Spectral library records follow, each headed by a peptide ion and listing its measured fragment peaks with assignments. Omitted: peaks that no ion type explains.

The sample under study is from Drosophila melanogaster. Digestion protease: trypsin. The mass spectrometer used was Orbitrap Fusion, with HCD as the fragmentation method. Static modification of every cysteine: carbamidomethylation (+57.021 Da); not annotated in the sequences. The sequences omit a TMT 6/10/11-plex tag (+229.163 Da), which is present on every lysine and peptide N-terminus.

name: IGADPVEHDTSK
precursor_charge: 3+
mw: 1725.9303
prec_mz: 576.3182
masses: [110.071,169.133,197.128,230.169,249.098,253.092,267.108,315.259,326.171,343.253,376.275,382.135,399.718,400.275,408.723,443.317,463.307,471.313,564.355,571.304,586.339,661.370,679.381,683.392,754.466,782.460,816.441,883.508,911.501,927.474,945.481]
heights: [743,79,52,595,79,135,86,66,43,85,325,51,43,78,123,41,201,119,382,42,1000,47,438,131,90,115,146,63,164,34,66]
annotation: ["immonium H","int. PV-CO","int. PV","intact tag","int. EH-H2O","int. HD","int. EH","a1+","int. PVE","b1+","y1+","int. EHD","y5-H2O++","b2+","y5++","a3+","y2+","b3+","y3+","y8++","b4+","y4-H2O+","y4+","b5+","a6+","b6+","y5+","a7+","b7+","y6-H2O+","y6+"]
Match confidence: almost certain